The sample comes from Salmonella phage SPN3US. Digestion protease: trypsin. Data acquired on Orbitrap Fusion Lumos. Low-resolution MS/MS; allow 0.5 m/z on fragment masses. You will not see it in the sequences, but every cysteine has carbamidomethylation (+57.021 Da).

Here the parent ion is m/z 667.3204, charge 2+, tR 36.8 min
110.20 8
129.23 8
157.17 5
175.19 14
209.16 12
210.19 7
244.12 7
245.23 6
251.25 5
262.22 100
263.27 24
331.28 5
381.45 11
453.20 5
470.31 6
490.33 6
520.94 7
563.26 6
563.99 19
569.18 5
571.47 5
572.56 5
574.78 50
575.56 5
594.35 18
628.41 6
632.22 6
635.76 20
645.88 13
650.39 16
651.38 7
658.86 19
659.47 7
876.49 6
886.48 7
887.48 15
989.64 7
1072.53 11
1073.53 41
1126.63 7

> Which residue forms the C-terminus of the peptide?
Arginine [R].

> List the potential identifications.
ADGTLDRDLDSR
Confidence: 99%

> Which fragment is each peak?
y1-H2O+	157.17
y1+	175.19
b3+	244.12
y2+	262.22
y6++	381.45
y4+	490.33
y10++	574.78
y7+	876.49
y8+	989.64
b10+	1072.53
y9-NH3+	1073.53

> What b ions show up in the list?
b3 and b10.

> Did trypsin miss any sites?
The peptide has 1, after R7.

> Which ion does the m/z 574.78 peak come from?
Ion: y10++. m/z: 574.78. Corresponds to the last 10 residues (GTLDRDLDSR), charge 2+.

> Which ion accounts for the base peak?
Ion y2+ is the peak at m/z 262.22: the last 2 residues (SR), charge 1+.